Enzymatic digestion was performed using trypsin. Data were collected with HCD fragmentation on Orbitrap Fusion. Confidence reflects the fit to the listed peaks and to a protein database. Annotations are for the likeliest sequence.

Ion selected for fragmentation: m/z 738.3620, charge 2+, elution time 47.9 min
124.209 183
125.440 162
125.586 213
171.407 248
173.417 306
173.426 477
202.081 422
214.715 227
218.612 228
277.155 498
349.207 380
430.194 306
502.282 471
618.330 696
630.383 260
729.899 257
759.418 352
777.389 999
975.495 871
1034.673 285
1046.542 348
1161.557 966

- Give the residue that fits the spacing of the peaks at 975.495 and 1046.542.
  The residue mass of alanine (A) is 71.037, which matches the gap of 71.047.

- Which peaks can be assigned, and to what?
  y4+ = 502.28; y5+ = 630.38; y6+ = 759.42; y8+ = 975.50; y9+ = 1046.54; y10+ = 1161.56; b2+ = 202.08; b4+ = 430.19

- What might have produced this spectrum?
  NSIDASEEKPVMR [confident]